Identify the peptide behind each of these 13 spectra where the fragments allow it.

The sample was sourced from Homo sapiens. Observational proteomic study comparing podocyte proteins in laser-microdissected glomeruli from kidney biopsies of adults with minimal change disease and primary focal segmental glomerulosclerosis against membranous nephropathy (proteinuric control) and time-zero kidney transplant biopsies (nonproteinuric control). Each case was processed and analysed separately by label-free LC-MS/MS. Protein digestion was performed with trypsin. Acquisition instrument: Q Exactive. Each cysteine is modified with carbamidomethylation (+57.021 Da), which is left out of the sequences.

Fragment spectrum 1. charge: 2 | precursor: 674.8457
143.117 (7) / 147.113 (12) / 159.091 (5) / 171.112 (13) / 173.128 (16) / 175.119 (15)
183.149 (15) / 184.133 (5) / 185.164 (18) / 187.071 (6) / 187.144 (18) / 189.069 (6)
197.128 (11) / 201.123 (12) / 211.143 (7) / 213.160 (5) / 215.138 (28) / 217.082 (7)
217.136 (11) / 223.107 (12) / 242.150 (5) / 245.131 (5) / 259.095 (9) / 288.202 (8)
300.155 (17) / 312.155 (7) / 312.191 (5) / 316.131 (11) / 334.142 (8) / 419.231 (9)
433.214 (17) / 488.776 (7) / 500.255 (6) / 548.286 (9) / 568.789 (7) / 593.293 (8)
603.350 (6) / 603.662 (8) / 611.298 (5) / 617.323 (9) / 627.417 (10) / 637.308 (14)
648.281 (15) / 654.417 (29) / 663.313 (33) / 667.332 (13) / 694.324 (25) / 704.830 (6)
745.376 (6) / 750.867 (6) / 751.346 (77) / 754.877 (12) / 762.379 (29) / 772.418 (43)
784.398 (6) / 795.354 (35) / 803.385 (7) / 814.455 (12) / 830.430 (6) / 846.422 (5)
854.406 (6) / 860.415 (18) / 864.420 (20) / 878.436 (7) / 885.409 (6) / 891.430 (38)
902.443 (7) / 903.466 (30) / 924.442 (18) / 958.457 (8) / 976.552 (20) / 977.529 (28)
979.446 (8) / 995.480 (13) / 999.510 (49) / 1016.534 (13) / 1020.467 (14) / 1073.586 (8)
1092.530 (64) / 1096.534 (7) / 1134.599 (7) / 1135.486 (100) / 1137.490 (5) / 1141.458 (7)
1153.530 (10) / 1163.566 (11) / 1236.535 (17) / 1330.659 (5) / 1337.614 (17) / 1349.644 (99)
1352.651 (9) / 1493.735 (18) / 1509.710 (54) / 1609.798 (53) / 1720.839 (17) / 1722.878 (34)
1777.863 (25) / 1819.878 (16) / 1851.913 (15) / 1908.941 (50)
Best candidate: no reliable match

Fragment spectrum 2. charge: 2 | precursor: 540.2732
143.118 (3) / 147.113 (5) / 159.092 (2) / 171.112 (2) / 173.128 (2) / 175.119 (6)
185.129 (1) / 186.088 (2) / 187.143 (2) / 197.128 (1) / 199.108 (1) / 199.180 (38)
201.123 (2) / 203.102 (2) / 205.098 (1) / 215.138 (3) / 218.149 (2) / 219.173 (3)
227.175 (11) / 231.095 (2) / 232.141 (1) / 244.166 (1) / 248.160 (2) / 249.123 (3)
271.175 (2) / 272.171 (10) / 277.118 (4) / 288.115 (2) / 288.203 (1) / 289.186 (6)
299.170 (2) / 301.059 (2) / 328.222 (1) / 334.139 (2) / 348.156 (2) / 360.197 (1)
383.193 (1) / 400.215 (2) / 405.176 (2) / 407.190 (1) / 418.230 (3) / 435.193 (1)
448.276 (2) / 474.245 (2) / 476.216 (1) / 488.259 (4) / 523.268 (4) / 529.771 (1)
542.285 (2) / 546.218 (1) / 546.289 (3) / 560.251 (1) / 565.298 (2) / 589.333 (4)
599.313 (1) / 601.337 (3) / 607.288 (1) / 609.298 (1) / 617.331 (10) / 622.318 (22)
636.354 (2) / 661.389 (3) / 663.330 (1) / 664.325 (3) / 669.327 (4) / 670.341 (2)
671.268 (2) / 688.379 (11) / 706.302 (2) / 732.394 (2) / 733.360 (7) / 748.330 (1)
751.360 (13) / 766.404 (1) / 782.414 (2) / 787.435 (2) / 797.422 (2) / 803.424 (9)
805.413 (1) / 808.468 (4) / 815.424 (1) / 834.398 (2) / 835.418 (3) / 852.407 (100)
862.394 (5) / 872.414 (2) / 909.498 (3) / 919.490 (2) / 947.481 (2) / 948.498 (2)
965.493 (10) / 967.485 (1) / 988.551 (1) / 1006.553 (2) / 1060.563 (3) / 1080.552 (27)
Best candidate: FEASVIEER
Chance of being right: 45%
Ions assigned:
* 803.424 = y7
* 175.119 = y1
* 277.118 = b2
* 249.123 = a2
* 546.289 = y4
* 732.394 = y6
* 348.156 = b3
* 407.190 = a4
* 435.193 = b4

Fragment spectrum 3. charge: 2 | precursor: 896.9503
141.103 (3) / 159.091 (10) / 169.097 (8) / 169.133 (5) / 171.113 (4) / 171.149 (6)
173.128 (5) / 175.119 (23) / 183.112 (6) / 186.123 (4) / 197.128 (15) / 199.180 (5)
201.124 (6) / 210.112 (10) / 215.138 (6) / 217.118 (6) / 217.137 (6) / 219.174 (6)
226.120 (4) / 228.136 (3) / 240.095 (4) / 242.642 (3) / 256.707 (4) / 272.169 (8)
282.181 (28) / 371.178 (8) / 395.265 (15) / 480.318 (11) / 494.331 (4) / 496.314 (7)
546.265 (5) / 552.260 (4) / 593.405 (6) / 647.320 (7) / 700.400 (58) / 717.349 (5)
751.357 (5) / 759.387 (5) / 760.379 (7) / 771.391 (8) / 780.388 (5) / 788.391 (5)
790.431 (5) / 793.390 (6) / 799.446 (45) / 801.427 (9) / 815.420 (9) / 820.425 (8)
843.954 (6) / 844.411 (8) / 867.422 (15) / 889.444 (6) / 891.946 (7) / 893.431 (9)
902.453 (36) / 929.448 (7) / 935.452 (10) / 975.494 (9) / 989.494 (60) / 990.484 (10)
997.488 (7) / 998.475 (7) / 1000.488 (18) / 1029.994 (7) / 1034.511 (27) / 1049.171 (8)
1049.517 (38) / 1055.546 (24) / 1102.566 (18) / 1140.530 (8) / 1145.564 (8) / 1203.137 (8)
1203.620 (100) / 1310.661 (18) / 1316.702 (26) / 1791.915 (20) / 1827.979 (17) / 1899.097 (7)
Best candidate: not identified

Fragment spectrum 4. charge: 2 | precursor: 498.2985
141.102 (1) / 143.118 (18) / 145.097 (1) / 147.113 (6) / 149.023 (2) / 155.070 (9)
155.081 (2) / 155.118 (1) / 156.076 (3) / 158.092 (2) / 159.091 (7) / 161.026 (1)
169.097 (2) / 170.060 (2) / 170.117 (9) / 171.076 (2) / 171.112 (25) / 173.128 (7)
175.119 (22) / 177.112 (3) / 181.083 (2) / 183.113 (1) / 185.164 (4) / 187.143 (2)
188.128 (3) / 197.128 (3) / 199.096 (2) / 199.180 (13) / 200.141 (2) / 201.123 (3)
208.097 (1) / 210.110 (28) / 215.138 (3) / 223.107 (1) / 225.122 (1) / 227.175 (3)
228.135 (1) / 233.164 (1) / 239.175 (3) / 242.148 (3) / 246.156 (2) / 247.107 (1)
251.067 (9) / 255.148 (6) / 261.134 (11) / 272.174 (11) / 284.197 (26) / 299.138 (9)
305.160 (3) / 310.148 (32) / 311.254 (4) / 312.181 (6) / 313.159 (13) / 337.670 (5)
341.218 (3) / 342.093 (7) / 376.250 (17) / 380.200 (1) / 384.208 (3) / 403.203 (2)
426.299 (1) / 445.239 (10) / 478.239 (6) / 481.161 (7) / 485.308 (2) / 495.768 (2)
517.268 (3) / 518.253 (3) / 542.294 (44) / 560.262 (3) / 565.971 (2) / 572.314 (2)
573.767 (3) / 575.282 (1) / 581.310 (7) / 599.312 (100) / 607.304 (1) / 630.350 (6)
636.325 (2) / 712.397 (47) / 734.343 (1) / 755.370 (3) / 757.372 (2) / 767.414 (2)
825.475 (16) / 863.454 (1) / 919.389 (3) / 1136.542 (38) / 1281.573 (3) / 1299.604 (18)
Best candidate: AVILGPPGSGK
Chance of being right: 90%
Calculated monoisotopic mass: 994.5811 Da
Ions assigned:
* 599.312 = y7
* 712.397 = y8
* 542.294 = y6
* 284.197 = b3
* 171.112 = b2
* 143.118 = a2
* 825.475 = y9
* 199.180 = int. IL-CO
* 445.239 = y5
* 147.113 = y1
* 227.175 = int. IL
* 155.081 = int. GP

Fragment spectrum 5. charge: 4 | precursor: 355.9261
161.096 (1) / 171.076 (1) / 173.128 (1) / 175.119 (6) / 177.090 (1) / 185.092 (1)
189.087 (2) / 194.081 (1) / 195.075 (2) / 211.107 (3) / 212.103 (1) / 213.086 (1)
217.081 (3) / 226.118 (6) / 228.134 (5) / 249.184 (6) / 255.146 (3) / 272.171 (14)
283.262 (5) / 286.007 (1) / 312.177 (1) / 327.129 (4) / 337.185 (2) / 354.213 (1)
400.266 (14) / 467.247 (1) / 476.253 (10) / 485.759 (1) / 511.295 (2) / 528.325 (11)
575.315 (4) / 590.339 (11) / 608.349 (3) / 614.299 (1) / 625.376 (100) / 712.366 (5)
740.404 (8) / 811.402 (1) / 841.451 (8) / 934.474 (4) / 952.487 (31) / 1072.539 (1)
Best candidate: no peptide assigned

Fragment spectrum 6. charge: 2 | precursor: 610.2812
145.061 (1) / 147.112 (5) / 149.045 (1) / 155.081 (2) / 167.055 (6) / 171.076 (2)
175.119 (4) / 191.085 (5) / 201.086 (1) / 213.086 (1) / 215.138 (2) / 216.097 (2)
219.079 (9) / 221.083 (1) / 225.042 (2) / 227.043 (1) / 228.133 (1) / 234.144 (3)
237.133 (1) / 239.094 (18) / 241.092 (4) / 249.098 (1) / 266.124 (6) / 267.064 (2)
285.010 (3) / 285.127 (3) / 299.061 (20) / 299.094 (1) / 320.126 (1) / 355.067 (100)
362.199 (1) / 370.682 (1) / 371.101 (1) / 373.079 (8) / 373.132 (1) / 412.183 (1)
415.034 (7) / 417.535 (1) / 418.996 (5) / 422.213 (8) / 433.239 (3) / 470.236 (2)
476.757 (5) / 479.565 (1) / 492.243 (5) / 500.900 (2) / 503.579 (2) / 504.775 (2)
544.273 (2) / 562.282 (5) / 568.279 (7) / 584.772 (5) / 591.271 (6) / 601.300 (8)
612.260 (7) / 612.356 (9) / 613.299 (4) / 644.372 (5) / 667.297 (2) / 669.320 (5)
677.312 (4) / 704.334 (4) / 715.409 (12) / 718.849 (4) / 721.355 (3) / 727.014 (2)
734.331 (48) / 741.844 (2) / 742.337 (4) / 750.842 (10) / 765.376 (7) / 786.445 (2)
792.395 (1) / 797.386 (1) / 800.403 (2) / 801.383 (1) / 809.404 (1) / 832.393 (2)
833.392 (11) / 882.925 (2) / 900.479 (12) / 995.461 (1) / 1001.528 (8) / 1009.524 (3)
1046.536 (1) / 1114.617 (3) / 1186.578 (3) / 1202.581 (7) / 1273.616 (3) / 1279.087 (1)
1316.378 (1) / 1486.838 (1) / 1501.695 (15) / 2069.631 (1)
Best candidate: not identified

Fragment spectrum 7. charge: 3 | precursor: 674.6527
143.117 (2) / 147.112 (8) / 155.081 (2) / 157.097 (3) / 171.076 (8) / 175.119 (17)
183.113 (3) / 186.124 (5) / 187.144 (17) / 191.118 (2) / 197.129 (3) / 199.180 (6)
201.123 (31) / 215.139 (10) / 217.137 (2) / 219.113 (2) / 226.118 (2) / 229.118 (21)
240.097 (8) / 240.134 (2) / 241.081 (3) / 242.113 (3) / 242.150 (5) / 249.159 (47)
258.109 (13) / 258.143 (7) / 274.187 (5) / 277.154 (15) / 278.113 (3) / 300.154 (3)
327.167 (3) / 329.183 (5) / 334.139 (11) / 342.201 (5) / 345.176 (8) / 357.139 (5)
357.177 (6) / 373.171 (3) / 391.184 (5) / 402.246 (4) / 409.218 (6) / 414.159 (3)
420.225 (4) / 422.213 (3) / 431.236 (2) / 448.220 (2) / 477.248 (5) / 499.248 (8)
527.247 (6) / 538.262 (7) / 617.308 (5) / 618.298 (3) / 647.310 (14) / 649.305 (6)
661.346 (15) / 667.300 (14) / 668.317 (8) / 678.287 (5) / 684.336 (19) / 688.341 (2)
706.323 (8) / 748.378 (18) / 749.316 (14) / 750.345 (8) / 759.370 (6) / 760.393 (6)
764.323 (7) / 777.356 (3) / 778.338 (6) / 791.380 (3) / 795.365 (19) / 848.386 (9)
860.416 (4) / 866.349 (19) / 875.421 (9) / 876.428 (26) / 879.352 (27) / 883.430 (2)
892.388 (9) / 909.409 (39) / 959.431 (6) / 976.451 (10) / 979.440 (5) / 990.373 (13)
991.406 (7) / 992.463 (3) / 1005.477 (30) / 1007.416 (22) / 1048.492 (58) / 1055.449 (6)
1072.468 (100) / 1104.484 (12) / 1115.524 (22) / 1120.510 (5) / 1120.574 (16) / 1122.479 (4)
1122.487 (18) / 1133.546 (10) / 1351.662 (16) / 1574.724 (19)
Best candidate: none found

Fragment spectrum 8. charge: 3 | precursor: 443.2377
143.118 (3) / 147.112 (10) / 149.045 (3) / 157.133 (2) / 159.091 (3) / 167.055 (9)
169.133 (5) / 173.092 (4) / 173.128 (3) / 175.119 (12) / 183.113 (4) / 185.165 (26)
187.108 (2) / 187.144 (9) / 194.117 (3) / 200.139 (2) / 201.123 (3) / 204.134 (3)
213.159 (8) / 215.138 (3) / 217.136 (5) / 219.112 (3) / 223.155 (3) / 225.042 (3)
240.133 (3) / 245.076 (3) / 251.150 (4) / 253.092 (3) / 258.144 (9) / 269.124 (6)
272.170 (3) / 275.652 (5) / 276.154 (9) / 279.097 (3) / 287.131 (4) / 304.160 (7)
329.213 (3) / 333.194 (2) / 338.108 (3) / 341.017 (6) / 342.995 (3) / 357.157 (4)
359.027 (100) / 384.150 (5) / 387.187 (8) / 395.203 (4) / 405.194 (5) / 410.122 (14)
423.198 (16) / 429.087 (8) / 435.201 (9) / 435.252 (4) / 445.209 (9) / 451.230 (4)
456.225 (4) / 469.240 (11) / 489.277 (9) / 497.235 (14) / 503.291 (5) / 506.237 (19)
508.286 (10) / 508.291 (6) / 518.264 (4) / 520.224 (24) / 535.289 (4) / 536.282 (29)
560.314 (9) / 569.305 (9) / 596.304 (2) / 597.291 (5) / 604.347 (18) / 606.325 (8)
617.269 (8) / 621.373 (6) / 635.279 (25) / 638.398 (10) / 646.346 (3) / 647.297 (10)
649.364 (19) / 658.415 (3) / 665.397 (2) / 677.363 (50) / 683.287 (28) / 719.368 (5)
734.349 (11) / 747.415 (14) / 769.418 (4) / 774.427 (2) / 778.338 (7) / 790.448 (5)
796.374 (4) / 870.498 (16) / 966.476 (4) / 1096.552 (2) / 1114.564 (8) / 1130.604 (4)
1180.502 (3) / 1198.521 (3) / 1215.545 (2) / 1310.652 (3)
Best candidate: not identified

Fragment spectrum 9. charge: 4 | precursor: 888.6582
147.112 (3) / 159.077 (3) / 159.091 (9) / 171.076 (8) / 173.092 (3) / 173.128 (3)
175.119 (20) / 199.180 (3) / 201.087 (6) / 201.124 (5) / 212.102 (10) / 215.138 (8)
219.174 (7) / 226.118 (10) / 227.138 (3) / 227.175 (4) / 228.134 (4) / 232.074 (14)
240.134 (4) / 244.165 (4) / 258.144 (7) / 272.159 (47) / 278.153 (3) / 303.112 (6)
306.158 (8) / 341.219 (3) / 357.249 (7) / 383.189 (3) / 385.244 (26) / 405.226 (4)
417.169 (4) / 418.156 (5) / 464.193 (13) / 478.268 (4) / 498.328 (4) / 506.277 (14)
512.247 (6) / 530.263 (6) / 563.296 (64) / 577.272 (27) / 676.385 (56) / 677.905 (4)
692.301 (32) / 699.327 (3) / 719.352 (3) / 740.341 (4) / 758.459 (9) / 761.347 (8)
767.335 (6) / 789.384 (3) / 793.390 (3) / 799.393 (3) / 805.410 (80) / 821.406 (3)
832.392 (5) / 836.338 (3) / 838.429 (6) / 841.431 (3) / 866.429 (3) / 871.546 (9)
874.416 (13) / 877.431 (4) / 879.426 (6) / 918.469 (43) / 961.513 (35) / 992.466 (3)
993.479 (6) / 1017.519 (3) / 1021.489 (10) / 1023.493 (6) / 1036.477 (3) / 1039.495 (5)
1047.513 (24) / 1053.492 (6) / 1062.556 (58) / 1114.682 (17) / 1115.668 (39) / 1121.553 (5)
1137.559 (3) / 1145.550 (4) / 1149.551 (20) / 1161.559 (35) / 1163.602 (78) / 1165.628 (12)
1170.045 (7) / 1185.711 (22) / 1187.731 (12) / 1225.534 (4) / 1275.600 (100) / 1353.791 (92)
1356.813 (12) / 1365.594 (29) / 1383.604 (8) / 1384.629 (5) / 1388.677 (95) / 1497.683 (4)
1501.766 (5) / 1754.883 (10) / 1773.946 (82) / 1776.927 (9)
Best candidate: unknown

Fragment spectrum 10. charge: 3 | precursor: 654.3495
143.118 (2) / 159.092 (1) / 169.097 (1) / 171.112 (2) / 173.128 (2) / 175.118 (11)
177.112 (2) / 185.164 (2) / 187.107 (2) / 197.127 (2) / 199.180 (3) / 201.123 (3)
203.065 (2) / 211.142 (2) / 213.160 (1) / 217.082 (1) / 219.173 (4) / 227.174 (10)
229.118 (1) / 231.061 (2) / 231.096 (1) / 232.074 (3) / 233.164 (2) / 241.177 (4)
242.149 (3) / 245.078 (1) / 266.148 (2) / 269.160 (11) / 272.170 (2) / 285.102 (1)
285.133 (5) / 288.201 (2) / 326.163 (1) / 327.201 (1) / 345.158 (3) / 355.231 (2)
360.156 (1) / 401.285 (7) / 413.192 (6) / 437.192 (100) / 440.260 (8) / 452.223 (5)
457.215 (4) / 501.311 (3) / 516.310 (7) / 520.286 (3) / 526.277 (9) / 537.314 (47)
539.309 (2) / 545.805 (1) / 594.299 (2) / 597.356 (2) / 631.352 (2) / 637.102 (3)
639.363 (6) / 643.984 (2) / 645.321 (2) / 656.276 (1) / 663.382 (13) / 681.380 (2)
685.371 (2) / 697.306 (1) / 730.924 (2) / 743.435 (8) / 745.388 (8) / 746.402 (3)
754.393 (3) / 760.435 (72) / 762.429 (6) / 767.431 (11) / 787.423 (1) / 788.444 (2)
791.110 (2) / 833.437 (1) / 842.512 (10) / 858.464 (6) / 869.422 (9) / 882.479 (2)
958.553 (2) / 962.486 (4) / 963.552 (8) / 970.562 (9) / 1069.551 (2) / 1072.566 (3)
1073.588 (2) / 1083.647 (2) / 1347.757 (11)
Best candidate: none found

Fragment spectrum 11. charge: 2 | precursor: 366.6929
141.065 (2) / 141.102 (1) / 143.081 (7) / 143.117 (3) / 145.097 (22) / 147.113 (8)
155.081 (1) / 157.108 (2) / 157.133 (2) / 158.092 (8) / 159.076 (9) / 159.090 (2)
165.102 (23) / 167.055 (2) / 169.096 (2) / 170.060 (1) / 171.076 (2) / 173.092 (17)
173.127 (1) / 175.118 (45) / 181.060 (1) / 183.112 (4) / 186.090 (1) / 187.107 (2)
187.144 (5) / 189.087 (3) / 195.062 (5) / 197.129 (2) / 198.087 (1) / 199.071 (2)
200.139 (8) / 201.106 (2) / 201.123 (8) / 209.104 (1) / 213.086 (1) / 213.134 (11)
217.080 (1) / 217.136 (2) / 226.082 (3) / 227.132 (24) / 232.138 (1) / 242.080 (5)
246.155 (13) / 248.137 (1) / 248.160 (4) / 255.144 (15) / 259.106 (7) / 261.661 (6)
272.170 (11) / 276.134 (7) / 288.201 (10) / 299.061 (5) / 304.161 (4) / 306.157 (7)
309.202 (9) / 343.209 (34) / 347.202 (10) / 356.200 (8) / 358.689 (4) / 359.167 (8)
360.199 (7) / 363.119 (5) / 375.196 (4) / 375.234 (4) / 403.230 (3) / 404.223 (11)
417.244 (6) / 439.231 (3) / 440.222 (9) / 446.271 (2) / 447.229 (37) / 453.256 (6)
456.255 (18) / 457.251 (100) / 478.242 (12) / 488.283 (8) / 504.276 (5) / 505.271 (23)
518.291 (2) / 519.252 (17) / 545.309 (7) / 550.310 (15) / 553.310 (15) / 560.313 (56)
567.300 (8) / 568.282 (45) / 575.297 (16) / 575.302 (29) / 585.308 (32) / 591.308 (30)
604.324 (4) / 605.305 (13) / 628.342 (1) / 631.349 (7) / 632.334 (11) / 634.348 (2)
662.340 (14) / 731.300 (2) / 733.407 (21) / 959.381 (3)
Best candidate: no reliable match

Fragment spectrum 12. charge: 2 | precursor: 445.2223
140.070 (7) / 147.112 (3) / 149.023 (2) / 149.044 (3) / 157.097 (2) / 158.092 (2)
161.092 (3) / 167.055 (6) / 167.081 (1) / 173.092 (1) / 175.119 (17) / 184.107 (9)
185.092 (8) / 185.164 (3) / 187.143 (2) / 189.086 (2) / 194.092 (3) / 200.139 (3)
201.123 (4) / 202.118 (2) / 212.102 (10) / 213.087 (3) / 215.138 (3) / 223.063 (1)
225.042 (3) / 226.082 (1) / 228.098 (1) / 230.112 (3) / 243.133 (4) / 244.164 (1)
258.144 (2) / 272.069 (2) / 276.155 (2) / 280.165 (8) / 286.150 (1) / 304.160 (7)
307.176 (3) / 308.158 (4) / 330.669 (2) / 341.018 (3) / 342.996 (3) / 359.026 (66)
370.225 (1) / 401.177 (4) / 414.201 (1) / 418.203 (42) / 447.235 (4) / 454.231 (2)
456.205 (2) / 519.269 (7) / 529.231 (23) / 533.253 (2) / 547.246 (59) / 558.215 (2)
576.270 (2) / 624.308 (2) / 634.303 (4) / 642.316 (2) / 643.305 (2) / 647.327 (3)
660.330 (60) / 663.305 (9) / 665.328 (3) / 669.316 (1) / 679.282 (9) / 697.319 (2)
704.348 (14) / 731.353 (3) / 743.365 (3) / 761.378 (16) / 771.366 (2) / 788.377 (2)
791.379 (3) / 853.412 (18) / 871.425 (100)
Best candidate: QTLENER
Chance of being right: 98%
Calculated monoisotopic mass: 888.4301 Da
Ions assigned:
* 660.330 = y5
* 547.246 = y4
* 418.203 = y3
* 529.231 = y4-H2O
* 175.119 = y1
* 761.378 = y6
* 212.102 = b2-H2O
* 304.160 = y2
* 243.133 = int. LE
* 401.177 = y3-NH3
* 213.087 = b2-NH3
* 230.112 = b2
* 215.138 = int. TL
* 743.365 = y6-H2O
* 202.118 = a2
* 642.316 = y5-H2O
* 187.143 = int. TL-CO
* 158.092 = y1-NH3
* 643.305 = y5-NH3
* 330.669 = y5++
* 454.231 = b4-H2O
* 697.319 = b6-H2O
* 286.150 = y2-H2O

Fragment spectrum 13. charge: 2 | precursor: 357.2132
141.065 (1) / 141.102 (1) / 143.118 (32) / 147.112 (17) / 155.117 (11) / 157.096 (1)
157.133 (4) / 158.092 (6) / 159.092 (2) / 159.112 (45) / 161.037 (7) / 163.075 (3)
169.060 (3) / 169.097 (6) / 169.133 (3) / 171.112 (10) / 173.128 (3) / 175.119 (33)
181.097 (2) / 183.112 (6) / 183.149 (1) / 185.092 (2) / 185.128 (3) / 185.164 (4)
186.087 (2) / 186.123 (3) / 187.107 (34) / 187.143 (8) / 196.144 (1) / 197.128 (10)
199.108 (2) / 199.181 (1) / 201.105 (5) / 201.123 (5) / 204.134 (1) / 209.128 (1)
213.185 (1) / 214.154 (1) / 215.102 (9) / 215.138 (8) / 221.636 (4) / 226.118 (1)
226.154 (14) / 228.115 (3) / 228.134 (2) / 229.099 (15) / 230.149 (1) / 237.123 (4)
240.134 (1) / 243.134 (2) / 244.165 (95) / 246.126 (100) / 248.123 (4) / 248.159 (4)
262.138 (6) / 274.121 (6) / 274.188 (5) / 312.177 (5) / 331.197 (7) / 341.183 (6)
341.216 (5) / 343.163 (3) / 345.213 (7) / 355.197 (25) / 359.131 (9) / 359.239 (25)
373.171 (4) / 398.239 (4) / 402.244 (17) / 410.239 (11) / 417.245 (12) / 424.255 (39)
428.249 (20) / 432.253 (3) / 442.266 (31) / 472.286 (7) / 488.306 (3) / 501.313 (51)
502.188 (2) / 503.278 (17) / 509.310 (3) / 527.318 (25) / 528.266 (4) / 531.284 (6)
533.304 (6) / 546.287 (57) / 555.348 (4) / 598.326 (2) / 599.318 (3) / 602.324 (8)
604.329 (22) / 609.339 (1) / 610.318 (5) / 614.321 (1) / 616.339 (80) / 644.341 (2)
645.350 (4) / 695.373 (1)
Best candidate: TLAPSPK
Chance of being right: 60%
Ions assigned:
* 244.165 = y2
* 428.249 = y4
* 147.112 = y1
* 226.154 = y2-H2O
* 410.239 = y4-H2O
* 197.128 = b2-H2O
* 215.138 = b2
* 187.143 = a2
* 331.197 = y3